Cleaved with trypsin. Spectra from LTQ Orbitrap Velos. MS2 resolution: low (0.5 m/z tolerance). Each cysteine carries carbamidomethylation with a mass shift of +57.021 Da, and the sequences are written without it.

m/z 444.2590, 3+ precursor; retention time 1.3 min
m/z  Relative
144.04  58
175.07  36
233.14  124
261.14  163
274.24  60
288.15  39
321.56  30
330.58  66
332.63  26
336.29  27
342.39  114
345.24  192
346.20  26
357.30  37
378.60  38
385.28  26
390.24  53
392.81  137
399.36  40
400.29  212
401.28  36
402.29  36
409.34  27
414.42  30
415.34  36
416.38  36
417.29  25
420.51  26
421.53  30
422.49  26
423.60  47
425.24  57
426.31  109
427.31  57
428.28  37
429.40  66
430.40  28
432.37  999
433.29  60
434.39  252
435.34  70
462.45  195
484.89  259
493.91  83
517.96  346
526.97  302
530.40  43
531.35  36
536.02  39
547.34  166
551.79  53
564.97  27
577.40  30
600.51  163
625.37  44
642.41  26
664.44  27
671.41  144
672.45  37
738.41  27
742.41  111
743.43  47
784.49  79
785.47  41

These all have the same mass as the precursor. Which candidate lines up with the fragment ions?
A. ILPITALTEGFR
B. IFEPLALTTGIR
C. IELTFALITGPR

Candidate B. Matched ions (b and y): 1 for A, 13 for B and 2 for C.

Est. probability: 0.99
Ion assignments:
175.07,y1
233.14,a2
261.14,b2
288.15,y2
345.24,y3
390.24,b3
392.81,b7^2
434.39,b8-H2O^2
462.45,y9-H2O^2
484.89,b9-H2O^2
493.91,b9^2
526.97,y10-H2O^2
547.34,y5
600.51,b5 or y11-H2O^2
671.41,b6
672.45,b6 13C
784.49,b7
785.47,b7 13C